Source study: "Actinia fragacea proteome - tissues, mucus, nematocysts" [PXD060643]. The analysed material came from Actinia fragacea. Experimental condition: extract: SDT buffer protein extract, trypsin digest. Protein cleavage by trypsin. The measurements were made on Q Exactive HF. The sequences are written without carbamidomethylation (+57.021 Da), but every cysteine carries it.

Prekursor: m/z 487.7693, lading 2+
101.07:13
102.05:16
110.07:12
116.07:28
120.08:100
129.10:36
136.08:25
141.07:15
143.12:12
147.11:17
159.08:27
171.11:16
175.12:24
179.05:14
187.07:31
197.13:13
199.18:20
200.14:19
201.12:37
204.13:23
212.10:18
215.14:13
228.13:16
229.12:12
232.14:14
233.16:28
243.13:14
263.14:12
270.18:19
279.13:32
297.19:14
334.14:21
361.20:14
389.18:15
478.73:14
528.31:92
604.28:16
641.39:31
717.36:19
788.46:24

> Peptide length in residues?
A total of 10 residues.

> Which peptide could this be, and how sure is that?
1. GEFIGGPIGK	almost certain, 99%

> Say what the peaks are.
147.11 is y1, 204.13 is y2, 528.31 is y6, 641.39 is y7, 788.46 is y8, 187.07 is b2, 334.14 is b3, 129.10 is y1-H2O, 159.08 is a2, 212.10 is int. GGP, 228.13 is int. IGG, 102.05 is immonium E, 120.08 is immonium F

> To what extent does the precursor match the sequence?
The theoretical value, m/z 487.7689, yields a relative error of +0.8 ppm.

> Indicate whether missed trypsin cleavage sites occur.
Count: 0.

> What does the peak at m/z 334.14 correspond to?
m/z 334.14 is identified as b3, representing the first 3 residues (GEF), charge 1+.